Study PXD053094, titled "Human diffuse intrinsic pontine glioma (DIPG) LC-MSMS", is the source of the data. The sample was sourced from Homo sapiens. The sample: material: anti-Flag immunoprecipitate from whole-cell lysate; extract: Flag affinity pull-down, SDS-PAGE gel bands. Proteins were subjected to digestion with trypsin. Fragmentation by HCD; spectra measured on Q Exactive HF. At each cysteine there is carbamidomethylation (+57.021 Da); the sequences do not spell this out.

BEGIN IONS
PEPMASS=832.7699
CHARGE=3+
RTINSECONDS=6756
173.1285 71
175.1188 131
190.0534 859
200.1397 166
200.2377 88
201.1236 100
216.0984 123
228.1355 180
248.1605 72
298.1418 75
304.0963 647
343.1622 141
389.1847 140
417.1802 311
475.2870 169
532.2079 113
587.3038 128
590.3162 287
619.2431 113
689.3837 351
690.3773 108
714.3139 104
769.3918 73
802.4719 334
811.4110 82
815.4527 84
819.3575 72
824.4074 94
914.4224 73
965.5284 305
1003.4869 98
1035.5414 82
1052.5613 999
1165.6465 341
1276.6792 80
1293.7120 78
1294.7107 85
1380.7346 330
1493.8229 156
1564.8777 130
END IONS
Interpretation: [+42.0106]-M[+15.9949]NLDSLSLALSQISYLVDNLTK
Estimated confidence: confident
Modifications: acetylation on the N-terminus and oxidation on M1
Theoretical neutral mass: 2495.2829 Da
Precursor error: +2.0 ppm
Share of listed intensity explained: 89%
Source protein: CCR4-NOT transcription complex subunit 1 (CNOT1, A5YKK6)
Position in protein: 1-22
Taxon: Homo sapiens
Marked peaks: 248.16 is y2 | 475.29 is y4 | 590.32 is y5 | 689.38 is y6 | 802.47 is y7 | 965.53 is y8 | 1052.56 is y9 | 1165.65 is y10 | 1293.71 is y11 | 1380.73 is y12 | 1493.82 is y13 | 1564.88 is y14 | 190.05 is b1 | 304.10 is b2 | 417.18 is b3 | 532.21 is b4 | 619.24 is b5 | 819.36 is b7 | 1003.49 is b9 | 1035.54 is y9-NH3 | 1276.68 is y11-NH3 | 714.31 is b6-H2O | 914.42 is b8-H2O | 389.18 is a3 | 173.13 is int(SL-CO) | 200.14 is int(NL-CO) | 201.12 is int(SL) | 216.10 is int(SQ) | 228.14 is int(NL) | 343.16 is int(NLD) | 1294.71 is y11 iso1